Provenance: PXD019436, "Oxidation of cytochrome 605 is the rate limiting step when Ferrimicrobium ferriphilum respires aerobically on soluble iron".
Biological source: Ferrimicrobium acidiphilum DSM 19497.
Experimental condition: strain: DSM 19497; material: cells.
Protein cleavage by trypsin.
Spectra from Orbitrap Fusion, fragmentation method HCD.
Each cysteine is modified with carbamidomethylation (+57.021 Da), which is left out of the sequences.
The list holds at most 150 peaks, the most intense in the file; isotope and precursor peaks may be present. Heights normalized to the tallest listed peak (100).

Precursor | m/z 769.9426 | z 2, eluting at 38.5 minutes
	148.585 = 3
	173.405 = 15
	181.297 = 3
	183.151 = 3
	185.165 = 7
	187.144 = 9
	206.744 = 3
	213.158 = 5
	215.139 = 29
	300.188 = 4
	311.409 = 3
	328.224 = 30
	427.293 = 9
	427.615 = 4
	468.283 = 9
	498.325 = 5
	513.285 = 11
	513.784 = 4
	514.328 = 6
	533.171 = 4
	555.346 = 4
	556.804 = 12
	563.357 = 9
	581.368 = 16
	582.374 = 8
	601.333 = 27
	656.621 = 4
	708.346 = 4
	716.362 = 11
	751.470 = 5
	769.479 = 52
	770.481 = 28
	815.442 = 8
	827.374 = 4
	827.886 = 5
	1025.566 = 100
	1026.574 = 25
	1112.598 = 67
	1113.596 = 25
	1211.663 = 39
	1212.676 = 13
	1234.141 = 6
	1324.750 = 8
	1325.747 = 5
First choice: TLIVSPLVDPSELR
Confidence: fairly confident
Modified residues: none
Calculated monoisotopic mass: 1537.8716 Da
Cleavages seen: 6 of 13
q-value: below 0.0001
From protein: Uncharacterized protein (FEAC_15160, A0A0D8FUX1)
Precursor neutral mass: 1537.871 Da
Stretches of unproven order: T1-L2, P6-V8, P10-R14
Ions assigned: y5+ (601.333), y6+ +D (716.362), y9+ +PLV (1025.566), y9++ (513.285), y10+ +S (1112.598), y10++ (556.804), y11+ +V (1211.663), y12+ +I (1324.750), b2+ +TL (215.139), b3+ +I (328.224), b4+ +V (427.293), b5+ +S (514.328), a2+ (187.144), internal IV-CO (185.165), internal IV (213.158), y9++ M+1 (513.784), y9+ M+1 (1026.574), y10+ M+1 (1113.596), y11+ M+1 (1212.676), y12+ M+1 (1325.747)